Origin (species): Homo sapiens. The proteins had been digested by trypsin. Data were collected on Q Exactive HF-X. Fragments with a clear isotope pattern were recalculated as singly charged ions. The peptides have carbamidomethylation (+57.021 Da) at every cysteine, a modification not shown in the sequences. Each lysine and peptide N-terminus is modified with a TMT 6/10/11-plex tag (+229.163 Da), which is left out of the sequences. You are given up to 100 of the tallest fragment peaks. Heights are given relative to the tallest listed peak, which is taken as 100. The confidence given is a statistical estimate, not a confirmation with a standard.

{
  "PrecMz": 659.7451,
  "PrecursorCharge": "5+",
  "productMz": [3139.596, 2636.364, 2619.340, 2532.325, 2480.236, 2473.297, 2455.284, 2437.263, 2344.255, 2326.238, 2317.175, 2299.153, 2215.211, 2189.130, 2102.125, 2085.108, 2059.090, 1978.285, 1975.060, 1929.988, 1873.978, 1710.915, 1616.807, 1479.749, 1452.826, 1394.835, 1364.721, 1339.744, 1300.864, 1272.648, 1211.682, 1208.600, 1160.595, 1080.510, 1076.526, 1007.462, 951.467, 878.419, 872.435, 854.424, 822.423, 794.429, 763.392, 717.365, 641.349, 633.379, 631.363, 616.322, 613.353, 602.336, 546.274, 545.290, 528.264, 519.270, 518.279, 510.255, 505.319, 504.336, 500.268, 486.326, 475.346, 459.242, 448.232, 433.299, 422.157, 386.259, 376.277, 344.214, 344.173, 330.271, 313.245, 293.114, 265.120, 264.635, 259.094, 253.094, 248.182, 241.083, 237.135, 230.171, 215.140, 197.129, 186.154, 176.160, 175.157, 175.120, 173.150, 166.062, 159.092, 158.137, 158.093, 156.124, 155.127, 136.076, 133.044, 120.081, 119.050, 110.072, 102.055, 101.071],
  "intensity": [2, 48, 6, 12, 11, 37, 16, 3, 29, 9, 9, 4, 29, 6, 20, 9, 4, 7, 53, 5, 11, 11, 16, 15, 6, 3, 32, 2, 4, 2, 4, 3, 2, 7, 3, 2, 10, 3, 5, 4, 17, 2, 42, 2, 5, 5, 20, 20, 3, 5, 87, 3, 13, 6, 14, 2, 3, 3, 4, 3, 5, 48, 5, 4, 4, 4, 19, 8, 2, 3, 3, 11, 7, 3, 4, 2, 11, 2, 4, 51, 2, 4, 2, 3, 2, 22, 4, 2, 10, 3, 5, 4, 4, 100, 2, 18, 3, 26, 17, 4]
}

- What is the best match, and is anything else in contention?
  NDSIYEELQKHDKEDFPASWR
Reliability: 0.99

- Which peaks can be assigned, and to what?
  101.071 imm. Q | 102.055 imm. E | 110.072 imm. H | 120.081 imm. F | 136.076 imm. Y | 158.093 y1-NH3 | 159.092 imm. W | 175.120 y1 | 230.171 cleaved tag | 241.083 internal-EE-H2O | 253.094 internal-HD | 259.094 internal-EE | 265.120 internal-YE-CO | 293.114 internal-YE | 344.173 y2-NH3 | 344.214 b1 | 422.157 internal-YEE | 448.232 y3 | 459.242 b2 | 486.326 internal-QK | 518.279 a3 | 519.270 y4 | 528.264 b3-H2O | 546.274 b3 | 602.336 internal-DKE | 616.322 y5 | 641.349 b4-H2O | 717.365 internal-DKED | 763.392 y6 | 794.429 a5 | 822.423 b5 | 878.419 y7 | 951.467 b6 | 1007.462 y8 | 1080.510 b7 | 1364.721 y9 | 1479.749 y10 | 1616.807 y11 | 2085.108 y13-NH3 | 2102.125 y13 | 2215.211 y14 | 2326.238 y15-H2O | 2344.255 y15 | 2455.284 y16-H2O | 2473.297 y16 | 2532.325 b15 | 2619.340 y17-NH3 | 2636.364 y17

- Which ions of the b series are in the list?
  b1, b2, b3, b5, b6, b7 and b15.

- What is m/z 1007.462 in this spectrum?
  The peak at m/z 1007.462 is y8: the last 8 residues (EDFPASWR), charge 1+.

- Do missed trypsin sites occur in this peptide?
  2, namely after K10 and K13.